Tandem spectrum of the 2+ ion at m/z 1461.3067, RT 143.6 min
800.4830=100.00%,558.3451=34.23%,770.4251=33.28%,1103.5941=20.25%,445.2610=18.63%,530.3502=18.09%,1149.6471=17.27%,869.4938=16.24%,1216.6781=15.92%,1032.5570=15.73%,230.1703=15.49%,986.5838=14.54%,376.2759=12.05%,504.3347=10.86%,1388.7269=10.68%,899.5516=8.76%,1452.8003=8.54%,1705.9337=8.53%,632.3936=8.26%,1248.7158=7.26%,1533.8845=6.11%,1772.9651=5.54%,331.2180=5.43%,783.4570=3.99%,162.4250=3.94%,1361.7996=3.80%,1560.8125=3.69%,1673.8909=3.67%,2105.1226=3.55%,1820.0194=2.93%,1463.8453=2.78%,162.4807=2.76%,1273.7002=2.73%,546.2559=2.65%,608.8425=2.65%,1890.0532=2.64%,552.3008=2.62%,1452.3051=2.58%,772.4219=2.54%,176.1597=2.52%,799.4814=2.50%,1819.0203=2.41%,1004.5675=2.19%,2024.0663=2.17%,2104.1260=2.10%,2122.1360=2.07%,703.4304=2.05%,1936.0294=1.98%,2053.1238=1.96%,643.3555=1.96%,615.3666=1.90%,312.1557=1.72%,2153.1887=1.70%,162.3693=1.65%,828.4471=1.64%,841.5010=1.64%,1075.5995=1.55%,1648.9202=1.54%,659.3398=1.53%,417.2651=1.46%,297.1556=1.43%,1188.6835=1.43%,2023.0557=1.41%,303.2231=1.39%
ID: [TMT6plex]-TNLPDVYAIGDATLVYSVPAQQK[TMT6plex]
Estimated probability: 99%
Alternative assignments: nothing close
Elemental formula: C127[13C]8H215N29[15N]2O40 | Calculated monoisotopic mass: 2920.5952 Da | Intensity explained: 94% | Bonds covered: 20 of 22 | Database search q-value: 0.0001 | Order not fixed by the main ion series: P4-D5, A12-T13
Assigned peaks: 230.1703 (cleaved tag); 297.1556 (PAQ internal); 303.2231 (a1); 312.1557 (PDV internal); 331.2180 (b1); 376.2759 (y1); 417.2651 (a2); 445.2610 (b2); 504.3347 (y2); 530.3502 (a3); 546.2559 (PDVYA internal); 558.3451 (b3); 615.3666 (y3-NH3); 632.3936 (y3); 659.3398 (PDVYAI internal); 703.4304 (y4); 770.4251 (b5); 783.4570 (y5-NH3); 800.4830 (y5); 841.5010 (a6); 869.4938 (b6); 899.5516 (y6); 986.5838 (y7); 1004.5675 (a7); 1032.5570 (b7); 1075.5995 (a8); 1103.5941 (b8); 1149.6471 (y8); 1188.6835 (a9); 1216.6781 (b9); 1248.7158 (y9); 1273.7002 (b10); 1361.7996 (y10); 1388.7269 (b11); 1452.3051 (parent-H2O++); 1452.8003 (parent-NH3++); 1533.8845 (y12); 1560.8125 (b13); 1648.9202 (y13); 1673.8909 (b14); 1705.9337 (y14); 1772.9651 (b15); 1819.0203 (y15); 1820.0194 (y15 isotope); 1890.0532 (y16); 1936.0294 (b16); 2023.0557 (b17); 2024.0663 (b17 isotope); 2053.1238 (y17); 2104.1260 (b18-H2O); 2105.1226 (b18-H2O isotope); 2122.1360 (b18)

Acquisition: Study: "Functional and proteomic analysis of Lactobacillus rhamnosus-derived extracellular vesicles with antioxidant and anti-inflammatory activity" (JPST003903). This one is from Lacticaseibacillus rhamnosus. The study compares the proteomes of naturally secreted extracellular vesicles (EVs) and artificially generated cell-derived vesicles (CDVs) from a water kefir isolate of Lactobacillus rhamnosus. The vesicle types were also compared in antioxidant and anti-inflammatory cell assays. Six samples were TMT 6-plex labelled and pooled into one LC-MS/MS run. Peptides were produced with trypsin as the protease. Precursors were fragmented using HCD.